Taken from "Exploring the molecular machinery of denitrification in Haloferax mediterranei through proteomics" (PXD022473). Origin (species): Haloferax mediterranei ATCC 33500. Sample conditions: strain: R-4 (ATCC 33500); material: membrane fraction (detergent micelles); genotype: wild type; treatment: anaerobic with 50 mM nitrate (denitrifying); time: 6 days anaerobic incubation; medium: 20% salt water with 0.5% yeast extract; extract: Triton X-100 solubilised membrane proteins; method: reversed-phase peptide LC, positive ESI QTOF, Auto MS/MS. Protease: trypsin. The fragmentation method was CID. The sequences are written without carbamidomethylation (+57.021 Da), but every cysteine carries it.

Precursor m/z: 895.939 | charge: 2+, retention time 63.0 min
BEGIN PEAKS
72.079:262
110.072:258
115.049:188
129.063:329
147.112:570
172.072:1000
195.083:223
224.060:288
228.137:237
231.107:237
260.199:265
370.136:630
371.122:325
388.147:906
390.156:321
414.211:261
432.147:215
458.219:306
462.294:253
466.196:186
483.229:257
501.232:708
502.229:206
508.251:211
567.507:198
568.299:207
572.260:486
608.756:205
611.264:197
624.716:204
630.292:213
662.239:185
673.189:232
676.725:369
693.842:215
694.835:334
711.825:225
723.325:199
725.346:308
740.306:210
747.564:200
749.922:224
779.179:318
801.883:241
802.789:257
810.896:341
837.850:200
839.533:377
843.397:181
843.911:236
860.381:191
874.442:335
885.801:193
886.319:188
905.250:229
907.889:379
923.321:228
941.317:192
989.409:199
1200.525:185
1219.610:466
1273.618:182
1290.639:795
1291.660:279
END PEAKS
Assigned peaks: 147.112 (y1), 172.072 (b1), 231.107 (a2), 260.199 (y2), 370.136 (b3-H2O), 371.122 (b3-NH3), 388.147 (b3), 462.294 (y4), 483.229 (b4-H2O), 501.232 (b4), 572.260 (b5), 801.883 (y16-NH3^2), 1219.610 (y12), 1273.618 (y13-NH3), 1290.639 (y13)
Peptide call: [Carbamyl]-QSELAGGNAEESLTTLK (prob. 0.40)